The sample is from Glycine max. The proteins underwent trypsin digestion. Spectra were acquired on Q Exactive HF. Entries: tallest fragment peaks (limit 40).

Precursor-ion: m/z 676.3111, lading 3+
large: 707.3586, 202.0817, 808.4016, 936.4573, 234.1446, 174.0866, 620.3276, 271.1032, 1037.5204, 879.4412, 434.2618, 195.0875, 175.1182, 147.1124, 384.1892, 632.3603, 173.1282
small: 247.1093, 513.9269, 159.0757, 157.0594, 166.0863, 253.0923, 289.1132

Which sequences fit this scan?
#1 NSSLSNSDGQTGATSGESLSK, secure

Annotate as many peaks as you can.
  707.3586 y7
  202.0817 b2
  808.4016 y8
  936.4573 y10
  234.1446 y2
  174.0866 a2
  620.3276 y6
  271.1032 b3-H2O
  1037.5204 y11
  879.4412 y9
  434.2618 y4
  147.1124 y1
  384.1892 b4-H2O
  159.0757 int(TG)
  289.1132 b3